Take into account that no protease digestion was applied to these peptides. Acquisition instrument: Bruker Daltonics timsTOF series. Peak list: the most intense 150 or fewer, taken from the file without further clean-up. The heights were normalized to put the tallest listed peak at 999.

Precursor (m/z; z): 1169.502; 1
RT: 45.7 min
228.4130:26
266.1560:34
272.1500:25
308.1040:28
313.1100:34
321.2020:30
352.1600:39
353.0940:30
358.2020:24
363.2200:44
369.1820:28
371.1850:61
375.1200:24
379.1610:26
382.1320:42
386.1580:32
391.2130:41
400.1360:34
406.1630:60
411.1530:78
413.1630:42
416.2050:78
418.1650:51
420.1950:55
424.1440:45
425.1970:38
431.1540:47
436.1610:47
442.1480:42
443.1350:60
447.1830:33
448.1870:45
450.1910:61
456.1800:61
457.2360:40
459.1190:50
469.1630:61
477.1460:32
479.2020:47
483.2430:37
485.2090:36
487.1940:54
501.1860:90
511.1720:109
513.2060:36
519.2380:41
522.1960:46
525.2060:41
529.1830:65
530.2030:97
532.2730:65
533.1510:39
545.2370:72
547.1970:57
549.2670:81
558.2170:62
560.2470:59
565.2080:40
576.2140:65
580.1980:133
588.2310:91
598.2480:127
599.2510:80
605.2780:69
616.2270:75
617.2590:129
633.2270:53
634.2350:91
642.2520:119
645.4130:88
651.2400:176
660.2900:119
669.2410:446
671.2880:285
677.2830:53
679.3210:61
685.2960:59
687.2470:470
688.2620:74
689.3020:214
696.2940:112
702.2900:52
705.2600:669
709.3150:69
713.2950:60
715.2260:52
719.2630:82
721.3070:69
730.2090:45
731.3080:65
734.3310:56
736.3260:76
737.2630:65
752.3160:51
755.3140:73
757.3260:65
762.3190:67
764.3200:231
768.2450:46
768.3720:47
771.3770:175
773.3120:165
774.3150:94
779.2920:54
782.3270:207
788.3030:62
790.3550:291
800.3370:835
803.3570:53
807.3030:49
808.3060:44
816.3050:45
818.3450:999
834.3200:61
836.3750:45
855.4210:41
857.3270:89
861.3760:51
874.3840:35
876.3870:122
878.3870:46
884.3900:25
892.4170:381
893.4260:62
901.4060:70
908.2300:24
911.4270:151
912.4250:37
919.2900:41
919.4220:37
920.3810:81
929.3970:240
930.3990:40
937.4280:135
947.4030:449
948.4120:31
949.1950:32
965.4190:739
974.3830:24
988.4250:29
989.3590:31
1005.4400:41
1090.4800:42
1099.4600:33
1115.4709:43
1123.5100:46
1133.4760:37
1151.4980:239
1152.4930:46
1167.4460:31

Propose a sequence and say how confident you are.
- EEGSGSSALFW (prob. 0.99)

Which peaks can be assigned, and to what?
352.16 y2, 442.15 b5-H2O, 529.18 b6-H2O, 547.20 b6, 616.23 b7-H2O, 634.24 b7, 687.25 b8-H2O, 688.26 b8-H2O isotope, 705.26 b8, 790.36 a9, 800.34 b9-H2O, 818.35 b9, 836.38 y8-H2O, 911.43 y9, 912.43 y9 isotope, 937.43 a10, 947.40 b10-H2O, 948.41 b10-H2O isotope, 965.42 b10, 1151.50 precursor-H2O, 1152.49 precursor-H2O isotope

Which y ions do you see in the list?
y2 and y9.

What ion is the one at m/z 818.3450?
m/z 818.3450 is b9: the first 9 residues (EEGSGSSAL), charge 1+.

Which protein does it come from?
Oxysterol-binding protein-related protein 5 (OSBPL5, Q9H0X9), residues 611 to 621.